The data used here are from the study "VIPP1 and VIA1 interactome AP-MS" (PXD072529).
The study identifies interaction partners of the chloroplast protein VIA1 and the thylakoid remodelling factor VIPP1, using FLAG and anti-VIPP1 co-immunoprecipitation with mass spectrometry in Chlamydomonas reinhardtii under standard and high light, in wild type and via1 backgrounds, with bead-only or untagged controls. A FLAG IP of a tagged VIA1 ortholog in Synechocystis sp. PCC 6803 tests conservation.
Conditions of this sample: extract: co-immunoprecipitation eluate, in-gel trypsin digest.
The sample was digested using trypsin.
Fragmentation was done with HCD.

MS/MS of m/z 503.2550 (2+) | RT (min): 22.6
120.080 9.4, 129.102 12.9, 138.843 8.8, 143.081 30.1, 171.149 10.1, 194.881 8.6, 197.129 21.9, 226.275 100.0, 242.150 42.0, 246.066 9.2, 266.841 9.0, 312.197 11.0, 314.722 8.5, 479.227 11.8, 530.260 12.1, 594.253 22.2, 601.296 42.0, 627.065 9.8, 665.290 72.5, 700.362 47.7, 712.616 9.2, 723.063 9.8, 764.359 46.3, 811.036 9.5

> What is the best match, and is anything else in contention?
AAVVADNM(+15.99)AK
Match probability: 99%
Alternatives: -

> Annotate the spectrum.
- 129.102: y1-18
- 143.081: b2
- 242.150: b3
- 479.227: y4
- 530.260: y5-64
- 594.253: y5
- 601.296: y6-64
- 665.290: y6
- 700.362: y7-64
- 764.359: y7

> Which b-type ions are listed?
b2 and b3.

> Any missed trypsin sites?
No missed sites.

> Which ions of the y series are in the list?
y4, y5, y6 and y7.

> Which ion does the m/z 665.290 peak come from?
m/z 665.290 is assigned as y6, that is, the last 6 residues (ADNMAK), charge 1+.